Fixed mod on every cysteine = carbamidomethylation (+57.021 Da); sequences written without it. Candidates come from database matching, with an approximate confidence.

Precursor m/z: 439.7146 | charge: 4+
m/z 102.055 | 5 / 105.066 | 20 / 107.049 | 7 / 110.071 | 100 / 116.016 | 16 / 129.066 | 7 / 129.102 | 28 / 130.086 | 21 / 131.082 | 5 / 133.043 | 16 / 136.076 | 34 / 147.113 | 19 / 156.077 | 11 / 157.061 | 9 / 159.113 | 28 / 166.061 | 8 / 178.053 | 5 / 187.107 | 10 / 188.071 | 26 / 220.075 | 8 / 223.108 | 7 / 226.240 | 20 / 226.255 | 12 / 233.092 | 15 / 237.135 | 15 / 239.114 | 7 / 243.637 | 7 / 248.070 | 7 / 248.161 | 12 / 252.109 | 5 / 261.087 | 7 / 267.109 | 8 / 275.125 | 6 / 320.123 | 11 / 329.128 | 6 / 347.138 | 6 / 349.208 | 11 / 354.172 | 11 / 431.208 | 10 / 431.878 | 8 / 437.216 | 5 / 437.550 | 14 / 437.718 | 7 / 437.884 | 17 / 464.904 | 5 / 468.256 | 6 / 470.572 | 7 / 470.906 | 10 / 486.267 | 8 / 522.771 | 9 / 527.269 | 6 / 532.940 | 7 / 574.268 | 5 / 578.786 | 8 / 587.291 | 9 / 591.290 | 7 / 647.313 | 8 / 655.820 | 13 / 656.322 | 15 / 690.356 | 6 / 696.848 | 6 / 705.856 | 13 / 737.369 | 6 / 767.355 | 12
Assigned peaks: 102.055 immonium E | 110.071 immonium H | 129.102 y1-H2O | 130.086 y1-NH3 | 133.043 a1 | 147.113 y1 | 220.075 a2 | 243.637 y4++ | 248.070 b2 | 248.161 y2 | 329.128 b3-H2O | 347.138 b3 | 349.208 y3 | 437.216 internal-HEGL | 437.550 y11+++ | 437.718 y7++ | 437.884 y11+++ iso1 | 468.256 y4-H2O | 470.572 y12+++ | 470.906 y12+++ iso1 | 486.267 y4 | 522.771 y9++ | 587.291 y10++ | 647.313 y11-NH3++ | 655.820 y11++ | 656.322 y11++ iso1 | 696.848 y12-NH3++ | 737.369 y6
Best candidate: CSVVHEGLHNHHTTK (almost certain, 99%)
Elemental formula: C73H114N26O23S
Theoretical neutral mass: 1754.8271 Da
Precursor error: +1.3 ppm
Explained intensity: 49%
Bond coverage: 11 of 14
Specificity: one end was not made by the enzyme

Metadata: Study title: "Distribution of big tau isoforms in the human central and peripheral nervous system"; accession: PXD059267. Organism: Homo sapiens. Cleaved with trypsin. Fragmentation was carried out by HCD, with Orbitrap Exploris 480 as the instrument.